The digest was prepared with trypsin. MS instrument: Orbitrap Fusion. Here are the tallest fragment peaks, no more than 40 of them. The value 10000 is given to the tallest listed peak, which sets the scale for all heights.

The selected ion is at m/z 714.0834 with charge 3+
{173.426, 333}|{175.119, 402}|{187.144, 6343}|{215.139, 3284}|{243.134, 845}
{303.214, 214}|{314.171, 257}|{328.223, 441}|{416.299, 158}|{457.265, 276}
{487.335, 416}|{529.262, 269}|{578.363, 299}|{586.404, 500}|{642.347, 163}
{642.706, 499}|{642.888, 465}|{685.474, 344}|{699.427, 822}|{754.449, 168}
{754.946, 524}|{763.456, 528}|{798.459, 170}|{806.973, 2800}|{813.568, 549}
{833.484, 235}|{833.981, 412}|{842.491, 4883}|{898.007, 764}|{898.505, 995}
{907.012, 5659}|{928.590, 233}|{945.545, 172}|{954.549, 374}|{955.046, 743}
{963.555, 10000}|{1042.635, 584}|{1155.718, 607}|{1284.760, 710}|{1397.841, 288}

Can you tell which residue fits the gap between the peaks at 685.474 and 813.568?
Peak-to-peak difference 128.094; matches lysine (K), residue mass 128.095.

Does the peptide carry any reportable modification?
None to report.

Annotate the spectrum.
y1 = 175.119, a2 = 187.144, b2 = 215.139, int IE = 243.134, y2 = 303.214, int IEA = 314.171, b3 = 328.223, y3 = 416.299, b4 = 457.265, y4 = 487.335, y10++ = 578.363, y5 = 586.404, y17+++ = 642.706, y11++ = 642.888, y6 = 685.474, y12++ = 699.427, y13-H2O++ = 754.449, y13-NH3++ = 754.946, y13++ = 763.456, y14-NH3++ = 798.459, y14++ = 806.973, y7 = 813.568, y15-H2O++ = 833.484, y15-NH3++ = 833.981, y15++ = 842.491, y16-H2O++ = 898.007, y16-NH3++ = 898.505, y16++ = 907.012, y8 = 928.590, y17-H2O++ = 954.549, y17-NH3++ = 955.046, y17++ = 963.555, y9 = 1042.635, y10 = 1155.718, y11 = 1284.760, y12 = 1397.841

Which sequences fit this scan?
TIIEASQLELNDKVVAIKR
Est. probability: 0.99